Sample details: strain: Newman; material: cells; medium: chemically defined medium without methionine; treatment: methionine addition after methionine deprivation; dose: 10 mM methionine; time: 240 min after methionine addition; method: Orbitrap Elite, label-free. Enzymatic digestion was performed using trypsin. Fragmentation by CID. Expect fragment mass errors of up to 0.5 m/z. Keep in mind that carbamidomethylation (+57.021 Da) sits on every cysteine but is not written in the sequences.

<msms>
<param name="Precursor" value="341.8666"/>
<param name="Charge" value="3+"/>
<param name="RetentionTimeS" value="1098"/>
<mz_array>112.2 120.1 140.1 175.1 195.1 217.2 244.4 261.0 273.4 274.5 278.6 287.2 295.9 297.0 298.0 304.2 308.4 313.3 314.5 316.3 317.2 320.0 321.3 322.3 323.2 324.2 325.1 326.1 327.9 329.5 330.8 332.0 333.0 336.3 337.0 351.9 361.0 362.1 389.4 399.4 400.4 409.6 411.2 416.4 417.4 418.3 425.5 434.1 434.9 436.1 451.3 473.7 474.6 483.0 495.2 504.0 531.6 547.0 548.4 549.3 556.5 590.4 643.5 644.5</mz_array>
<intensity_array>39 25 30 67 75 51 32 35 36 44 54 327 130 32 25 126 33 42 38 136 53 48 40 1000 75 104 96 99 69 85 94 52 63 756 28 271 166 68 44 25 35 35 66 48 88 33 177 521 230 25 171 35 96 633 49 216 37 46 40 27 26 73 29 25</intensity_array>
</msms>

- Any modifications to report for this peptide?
  No, none.

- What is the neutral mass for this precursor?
  M = (m/z − 1.00728) × 3 = 1022.578 Da.

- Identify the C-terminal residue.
  Arginine (R).

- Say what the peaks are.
  175.1 → y1 +R
322.3 → y2 +F
451.3 → y3 +E
361.0 → y5^2+ +IR
434.1 → y6^2+ +F
417.4 → b3 +RFI
287.2 → b4^2+ +R
389.4 → a3
304.2 → b2 or y4^2+
351.9 → b5^2+ or y5-18^2+
425.5 → b6^2+ or y6-18^2+
336.3 → prec-18^3+
120.1 → immonium F
418.3 → b3 M+1

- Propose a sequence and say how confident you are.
  RFIREFR
Confidence: 99%